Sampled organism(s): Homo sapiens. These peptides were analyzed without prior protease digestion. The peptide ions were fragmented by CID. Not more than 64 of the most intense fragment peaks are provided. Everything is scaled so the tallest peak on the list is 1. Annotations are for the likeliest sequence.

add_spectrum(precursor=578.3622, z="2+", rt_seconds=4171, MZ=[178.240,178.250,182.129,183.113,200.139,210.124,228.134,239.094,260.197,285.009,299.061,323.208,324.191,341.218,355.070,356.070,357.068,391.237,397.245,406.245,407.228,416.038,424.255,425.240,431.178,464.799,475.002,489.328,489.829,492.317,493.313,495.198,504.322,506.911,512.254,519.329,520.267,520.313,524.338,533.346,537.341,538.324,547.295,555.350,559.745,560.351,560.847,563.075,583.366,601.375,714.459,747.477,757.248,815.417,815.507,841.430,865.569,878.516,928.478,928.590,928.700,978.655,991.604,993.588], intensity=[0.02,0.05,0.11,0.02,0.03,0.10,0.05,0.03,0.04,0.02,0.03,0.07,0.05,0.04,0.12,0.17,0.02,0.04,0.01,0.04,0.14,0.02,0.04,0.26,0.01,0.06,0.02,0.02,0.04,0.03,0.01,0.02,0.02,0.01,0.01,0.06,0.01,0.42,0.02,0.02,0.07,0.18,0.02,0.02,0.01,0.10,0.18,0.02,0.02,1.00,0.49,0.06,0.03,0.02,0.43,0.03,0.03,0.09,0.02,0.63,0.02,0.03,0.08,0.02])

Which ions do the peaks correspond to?
260.197 y_2+ +LK | 391.237 y_3+ +M | 504.322 y_4+ +L | 601.375 y_5+ +P | 714.459 y_6+ +L | 815.507 y_7+ +T | 928.590 y_8+ +L | 464.799 y_8++ | 228.134 b_2+ +QV | 341.218 b_3+ +L | 555.350 b_5+ +TL | 210.124 b_2-H2O+ | 323.208 b_3-H2O+ | 324.191 b_3-NH3+ | 424.255 b_4-H2O+ | 425.240 b_4-NH3+ | 537.341 b_5-H2O+ | 538.324 b_5-NH3+ | 747.477 b_7-H2O+ | 878.516 b_8-H2O+ | 991.604 b_9-H2O+ | 200.139 a_2+

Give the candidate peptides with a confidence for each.
QVLTLPLMLK
Estimated confidence: very strong
Also possible: none close

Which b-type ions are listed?
b2, b3 and b5.

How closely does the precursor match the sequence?
theoretical_mz=578.3621; error=+0.1 ppm.